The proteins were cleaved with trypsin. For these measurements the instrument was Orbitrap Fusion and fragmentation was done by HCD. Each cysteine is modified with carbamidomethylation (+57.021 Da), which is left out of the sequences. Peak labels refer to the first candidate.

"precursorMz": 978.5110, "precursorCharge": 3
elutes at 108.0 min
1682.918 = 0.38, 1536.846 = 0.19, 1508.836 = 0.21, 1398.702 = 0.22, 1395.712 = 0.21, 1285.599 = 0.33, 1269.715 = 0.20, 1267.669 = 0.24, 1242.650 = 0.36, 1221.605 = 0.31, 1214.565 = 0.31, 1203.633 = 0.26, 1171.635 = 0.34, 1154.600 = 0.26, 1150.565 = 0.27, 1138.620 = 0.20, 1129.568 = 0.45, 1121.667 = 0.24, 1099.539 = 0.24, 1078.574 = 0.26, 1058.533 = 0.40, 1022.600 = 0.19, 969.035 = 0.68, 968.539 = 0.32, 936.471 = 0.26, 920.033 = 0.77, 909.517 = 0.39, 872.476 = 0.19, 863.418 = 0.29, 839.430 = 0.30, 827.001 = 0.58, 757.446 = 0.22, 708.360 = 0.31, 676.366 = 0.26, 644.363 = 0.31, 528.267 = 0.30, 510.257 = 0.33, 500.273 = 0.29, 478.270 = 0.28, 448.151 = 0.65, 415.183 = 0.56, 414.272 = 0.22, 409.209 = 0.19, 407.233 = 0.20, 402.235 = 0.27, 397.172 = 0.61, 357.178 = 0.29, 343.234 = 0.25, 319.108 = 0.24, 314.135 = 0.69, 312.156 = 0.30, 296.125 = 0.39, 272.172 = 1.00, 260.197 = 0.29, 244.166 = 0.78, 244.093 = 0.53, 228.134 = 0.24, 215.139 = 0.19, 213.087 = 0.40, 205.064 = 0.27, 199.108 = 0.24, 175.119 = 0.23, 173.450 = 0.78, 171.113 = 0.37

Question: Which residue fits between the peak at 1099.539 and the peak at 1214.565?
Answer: The peaks are 115.026 apart, matching aspartate (D) with residue mass 115.027.

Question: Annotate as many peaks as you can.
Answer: 260.20 = y2 +IK | 407.23 = y3 +M(ox) | 478.27 = y4 +A | 708.36 = y6 +TE | 936.47 = y8 +DI | 1099.54 = y9 +Y | 1214.57 = y10 +D | 1285.60 = y11 +A | 1203.63 = y22 2+ | 199.11 = b2 +TP | 314.14 = b3 +D | 415.18 = b4 +T | 528.27 = b5 +I | 414.27 = y4-CH4SO | 644.36 = y6-CH4SO | 757.45 = y7-CH4SO | 872.48 = y8-CH4SO | 1150.57 = y10-CH4SO | 1221.61 = y11-CH4SO | 1171.64 = y22-CH4SO 2+ | 296.13 = b3-H2O | 397.17 = b4-H2O | 510.26 = b5-H2O | 171.11 = a2 | 500.27 = a5

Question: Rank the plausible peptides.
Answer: TPDTIVAVRPLSEGVIADYDITEAM(ox)IK
ID confidence: confident, 99%
Further peaks fit a co-eluting peptide: M(ox)GNEIQESLVYFGEVPK [z=2] - 205.06 = b2 | 244.17 = y2 | 319.11 = b3 | 343.23 = y3 | 448.15 = b4 | 676.37 = y6 | 839.43 = y7 | 1138.62 = y10 | 1395.71 = y12